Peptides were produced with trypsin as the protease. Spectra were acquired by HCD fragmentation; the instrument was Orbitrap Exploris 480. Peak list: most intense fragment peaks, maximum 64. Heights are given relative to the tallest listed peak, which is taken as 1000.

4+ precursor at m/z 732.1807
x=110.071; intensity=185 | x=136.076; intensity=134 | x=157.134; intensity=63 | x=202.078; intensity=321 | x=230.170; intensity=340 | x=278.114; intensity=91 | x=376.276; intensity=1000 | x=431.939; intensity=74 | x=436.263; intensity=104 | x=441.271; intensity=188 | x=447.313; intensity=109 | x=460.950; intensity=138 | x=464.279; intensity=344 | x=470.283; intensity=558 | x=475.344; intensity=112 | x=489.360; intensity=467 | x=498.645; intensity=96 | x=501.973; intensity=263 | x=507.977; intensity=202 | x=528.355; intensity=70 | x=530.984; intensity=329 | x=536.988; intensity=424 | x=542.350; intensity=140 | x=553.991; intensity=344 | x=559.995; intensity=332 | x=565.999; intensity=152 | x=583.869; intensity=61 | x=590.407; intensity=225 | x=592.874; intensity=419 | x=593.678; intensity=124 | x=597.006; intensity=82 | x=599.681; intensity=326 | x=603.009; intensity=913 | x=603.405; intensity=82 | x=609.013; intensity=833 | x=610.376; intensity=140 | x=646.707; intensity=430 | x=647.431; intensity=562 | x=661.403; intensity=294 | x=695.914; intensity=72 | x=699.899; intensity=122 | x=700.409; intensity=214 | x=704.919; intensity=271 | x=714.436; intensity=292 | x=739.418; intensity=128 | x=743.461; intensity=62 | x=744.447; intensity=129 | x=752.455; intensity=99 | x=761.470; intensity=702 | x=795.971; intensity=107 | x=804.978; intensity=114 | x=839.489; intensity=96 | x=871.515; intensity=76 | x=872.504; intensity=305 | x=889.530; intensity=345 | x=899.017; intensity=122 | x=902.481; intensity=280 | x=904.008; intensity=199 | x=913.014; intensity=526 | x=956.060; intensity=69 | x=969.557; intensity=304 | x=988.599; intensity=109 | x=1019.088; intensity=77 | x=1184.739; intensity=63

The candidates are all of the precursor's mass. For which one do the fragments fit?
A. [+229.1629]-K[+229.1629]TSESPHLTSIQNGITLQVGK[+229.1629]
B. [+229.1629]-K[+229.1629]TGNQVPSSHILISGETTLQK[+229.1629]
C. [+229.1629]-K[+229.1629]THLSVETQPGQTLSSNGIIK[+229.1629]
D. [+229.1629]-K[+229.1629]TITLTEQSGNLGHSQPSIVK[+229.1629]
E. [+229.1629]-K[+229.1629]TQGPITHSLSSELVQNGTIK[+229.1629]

E
Matching the b and y ions to the spectrum gives 1 for A, 1 for B, 2 for C, 4 for D and 23 for E.

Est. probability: 99%
Explained peaks:
y1: 376.276
b13+++: 609.013
y5: 761.470
y4: 647.431
b9+++: 470.283
b13++: 913.014
y2: 489.360
b14+++: 646.707
b11+++: 536.988
b7++: 592.874
y6: 889.530
whole tag: 230.170
y6-NH3: 872.504
b14++: 969.557
b8++: 661.403
b9++: 704.919
y3: 590.407
b10+++: 507.977
b13-H2O++: 904.008
b8+++: 441.271
Imm-H: 110.071
b12+++: 565.999
b6++: 542.350
y5-NH3: 744.447
b11++: 804.978
y7: 988.599
b11-H2O++: 795.971
y6-H2O++: 436.263
b10-H2O++: 752.455
b12-H2O++: 839.489
b15++: 1019.088
y6-H2O: 871.515
b9-H2O++: 695.914
b7: 1184.739
y5-H2O: 743.461
b7-H2O++: 583.869